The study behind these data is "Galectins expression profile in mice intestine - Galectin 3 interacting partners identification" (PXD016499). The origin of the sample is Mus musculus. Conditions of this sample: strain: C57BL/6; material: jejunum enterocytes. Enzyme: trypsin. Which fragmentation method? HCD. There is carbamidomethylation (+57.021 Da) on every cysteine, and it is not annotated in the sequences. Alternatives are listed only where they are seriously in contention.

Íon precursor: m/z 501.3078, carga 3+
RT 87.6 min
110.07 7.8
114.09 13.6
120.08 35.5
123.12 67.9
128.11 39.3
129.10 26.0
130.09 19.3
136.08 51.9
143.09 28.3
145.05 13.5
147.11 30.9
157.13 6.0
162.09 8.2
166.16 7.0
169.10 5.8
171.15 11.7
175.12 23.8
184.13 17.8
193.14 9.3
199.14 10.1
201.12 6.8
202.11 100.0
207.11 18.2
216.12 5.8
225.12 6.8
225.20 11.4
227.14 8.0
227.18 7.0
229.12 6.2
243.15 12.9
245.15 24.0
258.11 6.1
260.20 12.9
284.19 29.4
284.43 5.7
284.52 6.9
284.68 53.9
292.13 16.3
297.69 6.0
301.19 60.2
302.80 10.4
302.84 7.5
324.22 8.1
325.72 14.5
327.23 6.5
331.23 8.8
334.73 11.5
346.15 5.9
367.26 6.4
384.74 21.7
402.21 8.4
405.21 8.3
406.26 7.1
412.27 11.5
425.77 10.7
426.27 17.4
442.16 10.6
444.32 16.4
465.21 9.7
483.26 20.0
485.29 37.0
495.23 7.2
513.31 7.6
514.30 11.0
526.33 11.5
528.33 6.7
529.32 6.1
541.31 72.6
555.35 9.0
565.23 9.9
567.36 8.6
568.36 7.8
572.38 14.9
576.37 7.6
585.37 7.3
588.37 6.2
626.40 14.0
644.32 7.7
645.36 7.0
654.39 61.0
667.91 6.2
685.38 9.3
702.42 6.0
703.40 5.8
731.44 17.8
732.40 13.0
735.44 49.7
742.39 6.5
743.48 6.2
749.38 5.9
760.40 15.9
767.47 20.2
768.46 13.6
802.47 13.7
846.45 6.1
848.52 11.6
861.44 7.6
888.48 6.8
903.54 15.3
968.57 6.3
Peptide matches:
* IRAAEILYQLALK, 0.99
Mods: none
Elemental formula: C70H120N18O18
Calculated monoisotopic mass: 1500.9028 Da
Error: -0.8 ppm
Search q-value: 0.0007
Protein match: Alpha-mannosidase 2 (Man2a1, P27046)
Location: 524-536
Observed mass: 1500.902 Da
Residues the ladder does not order: I1-A4
Matched peaks: 147.11 y1+, 260.20 y2+, 331.23 y3+, 444.32 y4+, 572.38 y5+, 735.44 y6+, 848.52 y7+, 412.27 b4+, 541.31 b5+, 654.39 b6+, 767.47 b7+, 129.10 y1-H2O+, 130.09 y1-NH3+, 555.35 y5-NH3+, 513.31 a5+, 626.40 a6+, 405.21 LYQ internal, 426.27 QLAL internal, 136.08 immonium Y